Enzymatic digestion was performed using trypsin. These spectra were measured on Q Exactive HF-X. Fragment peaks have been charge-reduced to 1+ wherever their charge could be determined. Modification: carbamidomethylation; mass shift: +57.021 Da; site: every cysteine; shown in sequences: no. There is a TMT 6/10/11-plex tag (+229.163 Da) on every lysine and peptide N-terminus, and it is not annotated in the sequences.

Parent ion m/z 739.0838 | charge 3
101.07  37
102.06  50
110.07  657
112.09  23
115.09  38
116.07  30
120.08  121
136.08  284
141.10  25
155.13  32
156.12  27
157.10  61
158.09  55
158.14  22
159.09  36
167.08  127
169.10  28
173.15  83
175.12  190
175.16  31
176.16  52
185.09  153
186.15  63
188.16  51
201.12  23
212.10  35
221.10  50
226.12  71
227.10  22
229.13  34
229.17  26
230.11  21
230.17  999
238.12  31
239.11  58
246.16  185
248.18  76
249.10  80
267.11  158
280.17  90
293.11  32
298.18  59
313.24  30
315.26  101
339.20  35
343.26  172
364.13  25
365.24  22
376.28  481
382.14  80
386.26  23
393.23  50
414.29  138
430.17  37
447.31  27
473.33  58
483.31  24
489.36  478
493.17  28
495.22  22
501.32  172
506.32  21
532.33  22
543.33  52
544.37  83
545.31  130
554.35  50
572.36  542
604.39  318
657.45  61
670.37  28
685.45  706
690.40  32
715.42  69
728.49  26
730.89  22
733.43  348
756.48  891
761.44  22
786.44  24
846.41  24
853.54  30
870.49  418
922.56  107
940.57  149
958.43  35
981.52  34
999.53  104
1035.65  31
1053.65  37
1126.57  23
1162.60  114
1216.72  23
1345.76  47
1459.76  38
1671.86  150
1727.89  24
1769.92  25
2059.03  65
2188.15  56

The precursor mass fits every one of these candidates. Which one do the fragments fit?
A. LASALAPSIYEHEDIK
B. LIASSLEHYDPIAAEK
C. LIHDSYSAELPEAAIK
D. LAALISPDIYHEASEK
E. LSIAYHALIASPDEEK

A
Matched b and y ions by option: 19 for A, 2 for B, 3 for C, 3 for D and 2 for E.

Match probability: 0.99
Peak identities:
imm(E): 102.06
imm(H): 110.07
imm(Y): 136.08
internal-AP-CO: 141.10
internal-PS-CO: 157.10
internal-PS-H2O: 167.08
internal-AP: 169.10
internal-PS: 185.09
internal-SI: 201.12
internal-ASA-H2O: 212.10
internal-ASA: 230.11
whole tag: 230.17
internal-EH-CO: 239.11
internal-EH-H2O: 249.10
internal-EH: 267.11
internal-PSI-H2O: 280.17
internal-YE: 293.11
internal-PSI: 298.18
a1: 315.26
b1: 343.26
internal-HED-H2O: 364.13
y1: 376.28
internal-HED: 382.14
b2: 414.29
internal-YEH: 430.17
a3: 473.33
b3-H2O: 483.31
y2: 489.36
internal-HEDI: 495.22
b3: 501.32
a4: 544.37
b4-H2O: 554.35
b4: 572.36
y3: 604.39
a5: 657.45
b5: 685.45
y4-H2O: 715.42
a6: 728.49
y4: 733.43
b6: 756.48
b7: 853.54
y5: 870.49
b8-H2O: 922.56
b8: 940.57
y6-H2O: 981.52
y6: 999.53
b9-H2O: 1035.65
b9: 1053.65
y7: 1162.60
b10: 1216.72
b11: 1345.76
y10: 1459.76